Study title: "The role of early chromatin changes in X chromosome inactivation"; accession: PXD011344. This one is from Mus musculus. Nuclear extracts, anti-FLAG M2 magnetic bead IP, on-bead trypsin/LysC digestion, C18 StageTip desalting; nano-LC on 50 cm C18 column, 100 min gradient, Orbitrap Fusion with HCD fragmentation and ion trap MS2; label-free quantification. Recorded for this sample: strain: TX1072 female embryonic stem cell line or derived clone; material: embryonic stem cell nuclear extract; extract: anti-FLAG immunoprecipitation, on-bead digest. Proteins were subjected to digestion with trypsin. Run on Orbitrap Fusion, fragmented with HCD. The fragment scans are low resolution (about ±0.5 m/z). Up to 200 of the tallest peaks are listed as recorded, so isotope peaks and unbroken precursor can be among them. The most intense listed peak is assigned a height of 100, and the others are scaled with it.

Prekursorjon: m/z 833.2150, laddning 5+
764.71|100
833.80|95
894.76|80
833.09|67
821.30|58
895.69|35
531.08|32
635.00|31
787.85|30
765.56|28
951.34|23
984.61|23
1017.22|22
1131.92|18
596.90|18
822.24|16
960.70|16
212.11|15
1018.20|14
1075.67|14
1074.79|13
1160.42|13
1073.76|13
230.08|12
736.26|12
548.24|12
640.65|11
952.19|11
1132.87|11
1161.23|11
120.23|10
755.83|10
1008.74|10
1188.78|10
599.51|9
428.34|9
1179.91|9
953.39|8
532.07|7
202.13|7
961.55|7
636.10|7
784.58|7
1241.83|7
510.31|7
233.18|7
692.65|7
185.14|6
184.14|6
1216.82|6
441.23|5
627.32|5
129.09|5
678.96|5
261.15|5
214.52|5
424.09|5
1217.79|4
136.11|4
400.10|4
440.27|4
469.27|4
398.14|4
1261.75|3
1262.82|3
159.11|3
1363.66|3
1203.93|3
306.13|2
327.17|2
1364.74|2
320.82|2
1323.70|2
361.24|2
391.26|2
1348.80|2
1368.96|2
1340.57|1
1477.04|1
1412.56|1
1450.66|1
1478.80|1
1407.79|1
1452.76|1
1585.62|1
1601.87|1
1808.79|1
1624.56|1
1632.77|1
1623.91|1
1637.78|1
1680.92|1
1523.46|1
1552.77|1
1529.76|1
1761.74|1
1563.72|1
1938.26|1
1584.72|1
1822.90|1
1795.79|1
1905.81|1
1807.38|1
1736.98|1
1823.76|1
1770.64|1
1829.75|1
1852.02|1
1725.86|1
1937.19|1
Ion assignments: 120.23: imm F, 159.11: imm W, 202.13: a2, 212.11: b2-H2O, 230.08: b2, 327.17: b3, 424.09: b4-NH3, 428.34: y3, 441.23: b4, 531.08: y9^2+, 599.51: y10^2+, 627.32: b5, 635.00: y11^2+, 640.65: y5, 692.65: y12^2+, 736.26: y13^2+ or y6-NH3, 764.71: y14^2+, 821.30: y15^2+, 894.76: y16^2+, 951.34: y17^2+, 984.61: y26^3+, 1008.74: b18-H2O^2+, 1017.22: b18^2+, 1074.79: b19^2+, 1131.92: b20^2+, 1160.42: y21^2+, 1216.82: y22^2+, 1261.75: b22^2+
What it could be:
- NDPNWANSPSKEKDFLSCDLIFLGSDAHPPLLPDRPR [confident]
PTMs: none; Precursor mass error: +0.2 ppm; Cleavages seen: 19 of 36; Protein match: Gap junction beta-5 protein (Gjb5, Q02739); Taxon: Mus musculus; Measured neutral mass: 4161.039 Da